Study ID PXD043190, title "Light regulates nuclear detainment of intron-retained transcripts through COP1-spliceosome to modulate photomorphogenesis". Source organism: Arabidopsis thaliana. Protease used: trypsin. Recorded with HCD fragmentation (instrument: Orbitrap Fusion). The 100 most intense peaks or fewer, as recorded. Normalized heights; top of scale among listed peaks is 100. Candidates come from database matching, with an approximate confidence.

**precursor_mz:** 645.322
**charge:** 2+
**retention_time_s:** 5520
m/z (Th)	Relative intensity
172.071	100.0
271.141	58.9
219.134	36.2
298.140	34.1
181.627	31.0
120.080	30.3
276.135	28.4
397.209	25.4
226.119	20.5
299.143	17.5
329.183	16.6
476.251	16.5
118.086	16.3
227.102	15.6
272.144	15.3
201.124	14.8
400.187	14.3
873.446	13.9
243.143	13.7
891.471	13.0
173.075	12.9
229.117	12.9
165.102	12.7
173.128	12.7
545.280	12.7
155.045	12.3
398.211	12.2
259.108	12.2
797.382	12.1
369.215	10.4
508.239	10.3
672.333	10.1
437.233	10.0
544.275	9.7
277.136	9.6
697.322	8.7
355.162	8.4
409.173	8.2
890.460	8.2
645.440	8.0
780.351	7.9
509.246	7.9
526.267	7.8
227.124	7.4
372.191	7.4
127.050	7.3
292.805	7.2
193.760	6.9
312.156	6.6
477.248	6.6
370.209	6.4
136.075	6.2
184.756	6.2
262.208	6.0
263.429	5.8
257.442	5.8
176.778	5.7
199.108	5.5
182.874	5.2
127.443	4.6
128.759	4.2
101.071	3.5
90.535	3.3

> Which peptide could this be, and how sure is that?
1) GNVEPEAVFQTV (99%)

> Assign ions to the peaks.
mz,ion
118.086,y1
219.134,y2
890.460,y8
172.071,b2
271.141,b3
400.187,b4
697.322,b7
201.124,y2-18
329.183,y3-18
476.251,y4-18
873.446,y8-17
155.045,b2-17
243.143,a3
199.108,EP-28 internal
227.102,EP internal
229.117,VE internal
276.135,FQ internal
298.140,PEA internal
397.209,PEAV internal
544.275,PEAVF internal
672.333,PEAVFQ internal
101.071,imm Q
120.080,imm F
173.075,b2 M+1
272.144,b3 M+1
277.136,FQ internal M+1
398.211,PEAV internal M+1

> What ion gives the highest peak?
m/z 172.071 is b2: the first 2 residues (GN), charge 1+.

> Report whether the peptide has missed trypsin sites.
Zero missed sites.

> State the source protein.
Copper transport protein CCH (CCH, O82089), residues 46 to 57 (not unique: other genes encoding it, 1).